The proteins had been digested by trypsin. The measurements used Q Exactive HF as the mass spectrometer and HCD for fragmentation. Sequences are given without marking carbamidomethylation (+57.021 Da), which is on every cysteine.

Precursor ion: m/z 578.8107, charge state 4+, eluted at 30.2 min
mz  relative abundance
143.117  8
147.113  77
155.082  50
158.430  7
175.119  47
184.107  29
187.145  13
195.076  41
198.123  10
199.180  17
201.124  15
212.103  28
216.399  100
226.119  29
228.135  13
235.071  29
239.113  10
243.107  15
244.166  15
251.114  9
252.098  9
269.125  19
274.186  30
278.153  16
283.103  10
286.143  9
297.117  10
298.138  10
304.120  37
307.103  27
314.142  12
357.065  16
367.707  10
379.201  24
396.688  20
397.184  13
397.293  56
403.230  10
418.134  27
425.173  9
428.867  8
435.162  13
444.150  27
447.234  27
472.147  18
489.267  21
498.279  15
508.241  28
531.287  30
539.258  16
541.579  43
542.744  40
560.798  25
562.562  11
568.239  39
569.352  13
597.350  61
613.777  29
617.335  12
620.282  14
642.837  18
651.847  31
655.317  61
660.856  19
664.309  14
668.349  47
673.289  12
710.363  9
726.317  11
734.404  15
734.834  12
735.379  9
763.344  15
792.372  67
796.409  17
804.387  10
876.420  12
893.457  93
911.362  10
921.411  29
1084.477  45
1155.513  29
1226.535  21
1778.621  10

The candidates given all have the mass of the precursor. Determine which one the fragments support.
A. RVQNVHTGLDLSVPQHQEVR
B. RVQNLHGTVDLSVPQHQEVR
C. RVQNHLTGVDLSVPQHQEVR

RVQNVHTGLDLSVPQHQEVR (A).

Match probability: 99%
Labelled peaks: y1 at 175.119; b3-NH3^2+ at 184.107; y2 at 274.186; internal GLD at 286.143; b6^2+ at 367.707; y3 at 403.230; y7^2+ at 447.234; b4 at 498.279; y4 at 531.287; b10^2+ at 560.798; a5 at 569.352; b5 at 597.350; b11^2+ at 617.335; internal PQHQE at 620.282; b12-H2O^2+ at 651.847; b12^2+ at 660.856; y5 at 668.349; b6 at 734.404; y6 at 796.409; y7 at 893.457
Another precursor seems to contribute: NPGNQAAYEHFETMK/3 at m/z 579.59, with y1 at 147.113; b2 at 212.103; b3 at 269.125; y2 at 278.153; y3 at 379.201; y4 at 508.241; y5 at 655.317; y6 at 792.372; y7 at 921.411; y8 at 1084.477; y9 at 1155.513